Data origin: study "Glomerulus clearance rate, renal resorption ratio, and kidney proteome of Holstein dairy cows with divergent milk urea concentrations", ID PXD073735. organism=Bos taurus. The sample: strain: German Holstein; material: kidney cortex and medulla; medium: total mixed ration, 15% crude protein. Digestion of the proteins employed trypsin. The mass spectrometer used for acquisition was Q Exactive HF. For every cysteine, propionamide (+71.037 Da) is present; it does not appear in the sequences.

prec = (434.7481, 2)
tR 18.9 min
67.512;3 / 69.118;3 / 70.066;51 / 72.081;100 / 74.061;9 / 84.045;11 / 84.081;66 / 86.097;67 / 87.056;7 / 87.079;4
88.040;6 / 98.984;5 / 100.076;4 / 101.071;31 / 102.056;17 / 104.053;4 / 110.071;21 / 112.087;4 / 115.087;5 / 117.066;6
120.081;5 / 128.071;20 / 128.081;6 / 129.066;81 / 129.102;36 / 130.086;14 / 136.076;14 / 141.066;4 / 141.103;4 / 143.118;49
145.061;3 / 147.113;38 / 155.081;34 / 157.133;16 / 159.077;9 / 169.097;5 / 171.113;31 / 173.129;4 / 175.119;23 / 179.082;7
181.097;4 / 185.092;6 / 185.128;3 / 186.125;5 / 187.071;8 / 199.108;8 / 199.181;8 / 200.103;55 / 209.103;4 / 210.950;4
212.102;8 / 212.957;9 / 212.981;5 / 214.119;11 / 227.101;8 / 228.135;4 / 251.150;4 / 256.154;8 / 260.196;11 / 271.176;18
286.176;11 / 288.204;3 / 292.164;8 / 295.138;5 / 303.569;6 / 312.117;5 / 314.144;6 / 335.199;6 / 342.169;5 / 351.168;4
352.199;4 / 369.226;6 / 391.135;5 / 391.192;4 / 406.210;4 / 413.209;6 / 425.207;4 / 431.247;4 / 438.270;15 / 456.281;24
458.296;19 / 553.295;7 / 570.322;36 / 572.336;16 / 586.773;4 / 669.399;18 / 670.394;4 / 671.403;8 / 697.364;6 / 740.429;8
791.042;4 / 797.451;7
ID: AGAPGPTGLK, probability 99%
Mods: none; Chemical formula: C38H65N11O12; Calculated monoisotopic mass: 867.4814 Da; Mass error: +0.3 ppm; Intensity explained: 40%; Bonds covered: 6 of 9; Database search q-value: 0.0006; Source protein: Collagen alpha-1(XVI) chain (COL16A1, A0AAA9TRJ7); Observed mass: 867.482 Da; Order taken from the database: G5-G8
Assigned peaks:
147.11,y1 +K
260.20,y2 +L
572.34,y6
669.40,y7 +P
335.20,y7 2+
740.43,y8 +A
797.45,y9 +G
129.07,b2 +AG
200.10,b3 +A
129.10,y1-H2O
130.09,y1-NH3
101.07,a2
70.07,imm. P
74.06,imm. T
84.08,imm. K-NH3
86.10,imm. L/I